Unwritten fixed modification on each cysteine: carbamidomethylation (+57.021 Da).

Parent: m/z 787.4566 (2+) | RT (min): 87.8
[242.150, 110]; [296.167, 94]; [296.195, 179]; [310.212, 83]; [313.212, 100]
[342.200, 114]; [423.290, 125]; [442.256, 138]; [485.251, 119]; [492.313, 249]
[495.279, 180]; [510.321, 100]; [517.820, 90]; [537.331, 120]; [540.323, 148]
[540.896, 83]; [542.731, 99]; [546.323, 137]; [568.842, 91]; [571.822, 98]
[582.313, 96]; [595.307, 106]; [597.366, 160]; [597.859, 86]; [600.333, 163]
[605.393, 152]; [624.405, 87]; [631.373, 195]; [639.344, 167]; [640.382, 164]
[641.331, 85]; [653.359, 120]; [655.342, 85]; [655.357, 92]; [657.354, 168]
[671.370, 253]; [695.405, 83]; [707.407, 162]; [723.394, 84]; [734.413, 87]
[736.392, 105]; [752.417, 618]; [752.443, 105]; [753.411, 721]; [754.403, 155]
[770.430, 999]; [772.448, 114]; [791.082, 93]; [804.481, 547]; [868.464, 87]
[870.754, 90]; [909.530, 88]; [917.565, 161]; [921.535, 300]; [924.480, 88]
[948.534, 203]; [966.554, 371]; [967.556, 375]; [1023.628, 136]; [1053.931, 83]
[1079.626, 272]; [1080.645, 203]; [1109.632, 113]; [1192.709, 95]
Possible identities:
1) AVAVTNTLPVLLSLY - 90%
Theoretical neutral mass: 1572.9127 Da; Intensity explained: 48%; Backbone bonds with an ion: 7 of 14; Neutral mass: 1572.899 Da; Stretches of unproven order: A1-A3, V4-T5, N6-T7, P9-V10, S13-Y15
Assignments:
[242.150, 110] = b3; [296.167, 94] = ?; [296.195, 179] = ?; [310.212, 83] = int LPV; [313.212, 100] = ?
[342.200, 114] = ?; [423.290, 125] = int LPVL; [442.256, 138] = b5; [485.251, 119] = ?; [492.313, 249] = ?
[495.279, 180] = y4; [510.321, 100] = ?; [517.820, 90] = ?; [537.331, 120] = ?; [540.323, 148] = ?
[540.896, 83] = ?; [542.731, 99] = ?; [546.323, 137] = ?; [568.842, 91] = ?; [571.822, 98] = ?
[582.313, 96] = ?; [595.307, 106] = ?; [597.366, 160] = ?; [597.859, 86] = ?; [600.333, 163] = ?
[605.393, 152] = ?; [624.405, 87] = ?; [631.373, 195] = ?; [639.344, 167] = b7-H2O; [640.382, 164] = ?
[641.331, 85] = ?; [653.359, 120] = ?; [655.342, 85] = ?; [655.357, 92] = ?; [657.354, 168] = b7
[671.370, 253] = ?; [695.405, 83] = ?; [707.407, 162] = ?; [723.394, 84] = ?; [734.413, 87] = ?
[736.392, 105] = ?; [752.417, 618] = b8-H2O; [752.443, 105] = ?; [753.411, 721] = b8-NH3; [754.403, 155] = ?
[770.430, 999] = b8; [772.448, 114] = ?; [791.082, 93] = ?; [804.481, 547] = y7; [868.464, 87] = ?
[870.754, 90] = ?; [909.530, 88] = ?; [917.565, 161] = y8; [921.535, 300] = ?; [924.480, 88] = ?
[948.534, 203] = b10-H2O; [966.554, 371] = b10; [967.556, 375] = b10 M+1; [1023.628, 136] = ?; [1053.931, 83] = ?
[1079.626, 272] = b11; [1080.645, 203] = ?; [1109.632, 113] = ?; [1192.709, 95] = b12

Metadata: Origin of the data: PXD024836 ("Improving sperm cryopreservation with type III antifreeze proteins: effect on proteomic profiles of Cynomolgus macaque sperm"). Conditions of this sample: organism: Macaca fascicularis; material: sperm. For digestion, trypsin was used. Tandem mass spectra were obtained on timsTOF Pro.